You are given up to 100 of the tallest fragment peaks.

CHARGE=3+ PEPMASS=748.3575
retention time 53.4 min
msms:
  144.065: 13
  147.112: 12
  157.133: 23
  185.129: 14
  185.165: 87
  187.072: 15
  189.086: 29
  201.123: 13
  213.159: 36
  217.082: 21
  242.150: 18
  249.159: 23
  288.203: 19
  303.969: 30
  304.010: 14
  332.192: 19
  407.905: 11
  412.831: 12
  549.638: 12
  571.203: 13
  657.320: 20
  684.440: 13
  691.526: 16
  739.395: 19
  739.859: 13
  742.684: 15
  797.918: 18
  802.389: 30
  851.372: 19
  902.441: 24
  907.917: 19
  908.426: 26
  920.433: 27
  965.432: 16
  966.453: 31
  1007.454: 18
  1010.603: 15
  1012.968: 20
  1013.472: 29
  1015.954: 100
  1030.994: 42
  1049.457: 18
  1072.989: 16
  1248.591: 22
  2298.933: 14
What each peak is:
147.112,y1
185.165,a2
213.159,b2
332.192,y3
742.684,prec-NH3+++
851.372,y14++
907.917,y15++
908.426,y15++ isotope
965.432,y16++
1015.954,y17++
Suggested sequence: VLTDLDQAHEEFQQQEQGK [fairly confident]
Mods: none; Calculated mass: 2242.0502 Da; Mass error: +0.2 ppm; Intensity explained: 34%; Bond coverage: 6 of 18; Protein: RAS protein activator like 1 (RASAL1, A0A3Q1N802); Position in protein: 811-829; Organism: Bos taurus; Precursor neutral mass: 2242.051 Da; Residues the ladder does not order: V1-L2, D6-E16, Q17-G18

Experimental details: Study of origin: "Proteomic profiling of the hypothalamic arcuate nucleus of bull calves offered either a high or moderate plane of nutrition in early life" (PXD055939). The sample was sourced from Bos taurus. Sample conditions: material: hypothalamic arcuate nucleus. Cleavage enzyme: trypsin. The fragmentation method was HCD, and the measurements were made on Q Exactive HF.